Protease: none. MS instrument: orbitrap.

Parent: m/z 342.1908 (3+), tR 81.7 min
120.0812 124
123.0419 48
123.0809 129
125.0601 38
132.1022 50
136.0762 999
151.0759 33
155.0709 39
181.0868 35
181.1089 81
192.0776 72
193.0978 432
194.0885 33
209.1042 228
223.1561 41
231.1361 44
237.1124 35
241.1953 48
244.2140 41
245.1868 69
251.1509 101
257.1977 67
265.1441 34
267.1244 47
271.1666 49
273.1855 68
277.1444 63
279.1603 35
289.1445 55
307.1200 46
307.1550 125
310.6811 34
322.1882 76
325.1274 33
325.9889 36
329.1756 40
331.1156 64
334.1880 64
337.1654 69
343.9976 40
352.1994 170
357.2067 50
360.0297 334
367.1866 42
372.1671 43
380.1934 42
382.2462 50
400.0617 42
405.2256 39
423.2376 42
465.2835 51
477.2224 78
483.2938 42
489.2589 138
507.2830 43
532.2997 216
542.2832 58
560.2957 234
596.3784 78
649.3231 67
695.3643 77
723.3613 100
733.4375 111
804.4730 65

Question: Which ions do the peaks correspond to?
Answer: y1 132.1022, immonium Y 136.0762, a2 193.0978, y2 245.1868, internal AHL 322.1882, internal HLT-H2O 334.1880, internal HLT 352.1994, internal YAH 372.1671, y3 382.2462, internal AHLT 423.2376, y4-H2O 465.2835, y4 483.2938, internal HLTH 489.2589, y5 596.3784, y6 733.4375, y7 804.4730

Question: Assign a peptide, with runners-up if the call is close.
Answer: GYAHLTHLL
Est. probability: 99%

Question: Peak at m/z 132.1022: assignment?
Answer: The ion y1 accounts for m/z 132.1022: the last residue (L), charge 1+.

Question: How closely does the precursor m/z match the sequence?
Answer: We calculate m/z 342.1907, so the error is +0.4 ppm.

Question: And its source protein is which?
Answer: Protein deacetylase HDAC6 (HDAC6, Q9UBN7), residues 758 to 766.

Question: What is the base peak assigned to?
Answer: m/z 136.0762 is labelled immonium Y, which refers to the immonium ion of tyrosine.